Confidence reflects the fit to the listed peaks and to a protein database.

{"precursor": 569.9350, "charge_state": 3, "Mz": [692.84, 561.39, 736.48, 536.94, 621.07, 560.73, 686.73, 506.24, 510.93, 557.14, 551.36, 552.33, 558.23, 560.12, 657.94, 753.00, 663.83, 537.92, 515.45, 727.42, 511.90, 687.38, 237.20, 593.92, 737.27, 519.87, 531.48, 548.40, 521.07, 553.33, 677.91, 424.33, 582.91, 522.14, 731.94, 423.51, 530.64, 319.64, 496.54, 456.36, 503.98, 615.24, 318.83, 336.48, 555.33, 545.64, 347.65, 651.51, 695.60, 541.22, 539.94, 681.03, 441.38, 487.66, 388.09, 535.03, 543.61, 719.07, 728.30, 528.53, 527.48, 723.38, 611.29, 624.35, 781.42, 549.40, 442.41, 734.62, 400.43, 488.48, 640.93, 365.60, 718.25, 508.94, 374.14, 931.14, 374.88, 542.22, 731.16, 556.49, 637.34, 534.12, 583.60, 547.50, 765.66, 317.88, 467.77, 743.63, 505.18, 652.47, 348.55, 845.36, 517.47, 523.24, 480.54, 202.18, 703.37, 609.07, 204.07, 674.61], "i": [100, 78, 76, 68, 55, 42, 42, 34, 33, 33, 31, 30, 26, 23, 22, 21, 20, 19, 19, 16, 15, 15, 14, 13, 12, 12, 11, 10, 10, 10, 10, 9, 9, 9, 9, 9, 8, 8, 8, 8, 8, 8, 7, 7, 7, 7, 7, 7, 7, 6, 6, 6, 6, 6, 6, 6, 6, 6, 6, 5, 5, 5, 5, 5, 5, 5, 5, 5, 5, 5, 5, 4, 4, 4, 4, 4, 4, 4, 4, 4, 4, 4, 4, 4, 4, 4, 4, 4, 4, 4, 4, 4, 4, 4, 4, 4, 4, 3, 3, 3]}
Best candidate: VHVADDHAEEGTKN[+0.9840]GK (strong)
Elemental formula: C70H110N22O28; Monoisotopic mass: 1706.7860 Da; Mass error: -1.6 ppm; Intensity explained: 17%; Bond coverage: 6 of 15; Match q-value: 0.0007; Order taken from the database: V1-H2, A4-D5, H7-G11, T12-N14, G15-K16
Annotated peaks: {"y14^2": 736.48, "y13^2": 686.73, "b14^2": 753.00, "y14-18^2": 727.42, "b2": 237.20, "y11^2": 593.92, "y5": 548.40, "y13-18^2": 677.91, "b8^2 or y8-18^2": 423.51, "y5+i": 549.40, "b6": 637.34}

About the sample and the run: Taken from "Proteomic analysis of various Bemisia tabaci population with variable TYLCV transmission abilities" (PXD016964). This sample is of Bemisia tabaci origin. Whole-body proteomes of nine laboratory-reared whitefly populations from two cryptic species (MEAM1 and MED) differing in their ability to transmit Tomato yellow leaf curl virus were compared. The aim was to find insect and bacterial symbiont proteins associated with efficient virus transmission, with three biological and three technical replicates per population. Conditions of this sample: material: whole adult insects; medium: cotton seedlings. Proteolysis: trypsin. The instrument in this experiment was LTQ Orbitrap Velos. Expect fragment mass errors of up to 0.5 m/z.